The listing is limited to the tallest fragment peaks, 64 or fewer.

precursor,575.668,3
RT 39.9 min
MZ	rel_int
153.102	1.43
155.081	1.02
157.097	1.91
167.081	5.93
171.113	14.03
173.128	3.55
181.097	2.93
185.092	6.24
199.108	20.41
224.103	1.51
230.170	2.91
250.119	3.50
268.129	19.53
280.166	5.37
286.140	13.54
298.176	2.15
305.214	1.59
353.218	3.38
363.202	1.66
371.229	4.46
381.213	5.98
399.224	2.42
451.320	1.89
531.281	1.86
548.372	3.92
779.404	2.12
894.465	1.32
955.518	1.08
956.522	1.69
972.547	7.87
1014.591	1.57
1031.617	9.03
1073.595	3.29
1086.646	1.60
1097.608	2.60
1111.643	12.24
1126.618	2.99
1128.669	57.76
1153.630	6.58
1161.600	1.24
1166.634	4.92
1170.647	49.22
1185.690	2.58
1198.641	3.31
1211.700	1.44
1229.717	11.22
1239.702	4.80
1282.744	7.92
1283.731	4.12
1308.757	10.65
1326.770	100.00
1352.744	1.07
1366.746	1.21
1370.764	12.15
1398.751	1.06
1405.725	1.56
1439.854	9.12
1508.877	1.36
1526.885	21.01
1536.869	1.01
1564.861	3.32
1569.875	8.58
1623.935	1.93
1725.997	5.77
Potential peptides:
- TPSLPTPPTREPK[+304.2071] - very strong, 99%
Chemical formula: C71[13C]7H130N18[15N]2O23; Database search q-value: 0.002; Residues the ladder does not order: P8-E11
Annotated peaks:
internal PS-CO	157.10
internal PS-H2O	167.08
a2	171.11
b2-H2O	181.10
internal PS	185.09
b2	199.11
b3-H2O	268.13
internal PSL-H2O	280.17
b3	286.14
internal PSL	298.18
tag ion	305.21
a4	371.23
b4-H2O	381.21
b4	399.22
y1	451.32
y2	548.37
y6-NH3	1014.59
y6	1031.62
y7-NH3	1111.64
y7	1128.67
y8-H2O	1211.70
y8	1229.72
y9-H2O	1308.76
y9	1326.77
y10	1439.85
y11-H2O	1508.88
y11	1526.89
y12	1623.94

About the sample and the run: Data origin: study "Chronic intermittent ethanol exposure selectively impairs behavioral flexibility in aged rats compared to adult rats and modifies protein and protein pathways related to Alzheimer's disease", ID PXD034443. The specimen is from Rattus norvegicus. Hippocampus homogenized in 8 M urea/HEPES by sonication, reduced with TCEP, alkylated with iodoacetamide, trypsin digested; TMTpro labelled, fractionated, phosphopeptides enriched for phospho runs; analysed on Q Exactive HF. Recorded for this sample: material: hippocampus; time: young adult (8 weeks old at start); tmt mix: ethanol gavage and water gavage rats; fraction: 19. The digesting enzyme was trypsin. Data were collected on Q Exactive HF.